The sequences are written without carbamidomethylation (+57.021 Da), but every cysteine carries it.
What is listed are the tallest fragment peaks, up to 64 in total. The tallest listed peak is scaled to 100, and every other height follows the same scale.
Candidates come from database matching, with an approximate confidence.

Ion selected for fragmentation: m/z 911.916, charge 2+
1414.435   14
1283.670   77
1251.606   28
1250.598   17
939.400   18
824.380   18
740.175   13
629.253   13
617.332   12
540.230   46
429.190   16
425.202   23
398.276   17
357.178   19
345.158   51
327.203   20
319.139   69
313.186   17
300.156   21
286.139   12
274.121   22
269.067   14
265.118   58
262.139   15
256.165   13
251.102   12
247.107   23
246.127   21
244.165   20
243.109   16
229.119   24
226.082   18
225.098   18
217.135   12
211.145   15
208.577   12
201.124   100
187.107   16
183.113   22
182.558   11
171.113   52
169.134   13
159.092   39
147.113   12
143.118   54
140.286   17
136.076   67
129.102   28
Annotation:
m/z 147.113: y1
m/z 262.139: y2
m/z 425.202: y3
m/z 540.230: y4
m/z 824.380: y7
m/z 939.400: y8
m/z 229.119: b2
m/z 357.178: b3
m/z 129.102: y1-18
m/z 201.124: a2
m/z 286.139: internal GID
m/z 429.190: internal QNW
m/z 136.076: imm Y
m/z 159.092: imm W
What it could be:
1. DLQNWLNDNGIDYDK [99%]
Molecular formula: C79H115N21O29
Monoisotopic mass: 1821.8170 Da
Backbone bonds with an ion: 8 of 14
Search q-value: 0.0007
Organism: Saccharomyces cerevisiae
Measured neutral mass: 1821.817 Da

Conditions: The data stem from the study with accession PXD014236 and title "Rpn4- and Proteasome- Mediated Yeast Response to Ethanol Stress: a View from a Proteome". Sample species: Saccharomyces cerevisiae. Recorded for this sample: medium: YPD. Digestion protease: trypsin. The spectra were recorded on Q Exactive HF.